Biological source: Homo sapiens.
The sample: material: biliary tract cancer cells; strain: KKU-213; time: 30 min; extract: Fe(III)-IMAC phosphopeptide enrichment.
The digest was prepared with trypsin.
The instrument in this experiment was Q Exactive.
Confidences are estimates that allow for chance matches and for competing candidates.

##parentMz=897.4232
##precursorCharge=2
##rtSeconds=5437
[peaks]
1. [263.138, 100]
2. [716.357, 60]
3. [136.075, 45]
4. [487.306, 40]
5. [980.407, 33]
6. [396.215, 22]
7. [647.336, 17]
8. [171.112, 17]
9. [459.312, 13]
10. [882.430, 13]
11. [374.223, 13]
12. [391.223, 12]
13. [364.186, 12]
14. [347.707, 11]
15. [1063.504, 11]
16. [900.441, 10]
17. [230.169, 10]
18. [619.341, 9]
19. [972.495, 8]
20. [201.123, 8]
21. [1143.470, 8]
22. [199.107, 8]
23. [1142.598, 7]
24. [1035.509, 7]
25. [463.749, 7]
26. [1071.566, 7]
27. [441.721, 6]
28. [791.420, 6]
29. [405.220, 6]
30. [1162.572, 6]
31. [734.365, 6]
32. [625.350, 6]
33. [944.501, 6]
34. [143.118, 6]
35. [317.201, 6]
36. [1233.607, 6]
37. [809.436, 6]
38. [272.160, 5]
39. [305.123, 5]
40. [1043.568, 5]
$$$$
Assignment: (tmt)-SGLC(cam)S(ph)PSYVAVTPF, 80% / (tmt)-SGLC(cam)SPS(ph)YVAVTPF, 5%
The doubt is over which residue is modified.
Taxon: Homo sapiens
Marked peaks for the first candidate:
136.075 Y immonium
143.118 internal GL-CO
171.112 internal GL
199.107 internal TP
201.123 internal VT
230.169 cleaved tag
263.138 y2
272.160 internal AVT
317.201 b1
364.186 y3
374.223 b2
459.312 a3
487.306 b3
619.341 a4
647.336 b4
716.357 b5-H3PO4
900.441 b7-H3PO4
980.407 b7-H2O
1063.504 b8-H3PO4
1143.470 b8-H2O
1162.572 b9-H3PO4
1233.607 b10-H3PO4